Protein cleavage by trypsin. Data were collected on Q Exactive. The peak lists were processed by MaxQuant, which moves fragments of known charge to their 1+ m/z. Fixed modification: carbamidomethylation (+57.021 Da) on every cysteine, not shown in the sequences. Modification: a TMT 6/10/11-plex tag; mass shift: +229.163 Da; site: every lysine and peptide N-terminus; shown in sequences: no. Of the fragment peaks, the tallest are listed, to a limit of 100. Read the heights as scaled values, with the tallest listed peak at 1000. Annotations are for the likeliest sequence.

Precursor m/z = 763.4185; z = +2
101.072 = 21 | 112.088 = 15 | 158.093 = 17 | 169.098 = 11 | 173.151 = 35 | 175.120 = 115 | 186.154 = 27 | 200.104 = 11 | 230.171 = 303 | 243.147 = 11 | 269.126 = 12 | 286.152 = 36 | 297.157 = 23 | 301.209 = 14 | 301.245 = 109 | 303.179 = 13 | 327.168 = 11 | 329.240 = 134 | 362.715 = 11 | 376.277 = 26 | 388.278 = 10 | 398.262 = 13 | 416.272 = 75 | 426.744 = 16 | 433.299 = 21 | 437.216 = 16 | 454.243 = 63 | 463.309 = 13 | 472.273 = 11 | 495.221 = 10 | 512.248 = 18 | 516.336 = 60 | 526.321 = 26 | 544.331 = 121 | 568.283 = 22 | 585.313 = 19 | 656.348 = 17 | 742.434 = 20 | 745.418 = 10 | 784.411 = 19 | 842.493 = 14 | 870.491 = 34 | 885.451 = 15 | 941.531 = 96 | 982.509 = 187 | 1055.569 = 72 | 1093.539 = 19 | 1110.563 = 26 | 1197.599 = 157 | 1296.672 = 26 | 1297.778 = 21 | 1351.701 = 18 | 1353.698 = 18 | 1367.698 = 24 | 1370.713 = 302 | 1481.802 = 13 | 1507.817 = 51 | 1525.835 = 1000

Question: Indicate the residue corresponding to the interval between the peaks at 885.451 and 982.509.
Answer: The spacing comes out at 97.058. That corresponds to proline (P), residue mass 97.053.

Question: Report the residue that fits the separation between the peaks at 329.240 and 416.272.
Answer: The spacing comes out at 87.032. That corresponds to serine (S), residue mass 87.032.

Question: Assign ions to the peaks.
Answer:
imm. Q: 101.07
imm. R-NH3: 112.09
y1-NH3+: 158.09
internal-PA: 169.10
y1+: 175.12
internal-QA: 200.10
tag ion: 230.17
y2-NH3+: 286.15
internal-PAQ: 297.16
a1+: 301.25
y2+: 303.18
internal-QPT: 327.17
b1+: 329.24
a2+: 388.28
b2-H2O+: 398.26
b2+: 416.27
y4-NH3+: 454.24
internal-PTQAN: 512.25
a3+: 516.34
b3-H2O+: 526.32
b3+: 544.33
y5-NH3+: 568.28
y5+: 585.31
y6+: 656.35
b5+: 742.43
y7+: 784.41
a6+: 842.49
b6+: 870.49
y8+: 885.45
b7+: 941.53
y9+: 982.51
b8+: 1055.57
y10-NH3+: 1093.54
y10+: 1110.56
y11+: 1197.60
precursor+: 1525.84

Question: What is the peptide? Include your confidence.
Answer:
1) VSQPTQANPAQR (0.99)

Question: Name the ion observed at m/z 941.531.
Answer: Ion b7+ is the peak at m/z 941.531: the first 7 residues (VSQPTQA), charge 1+.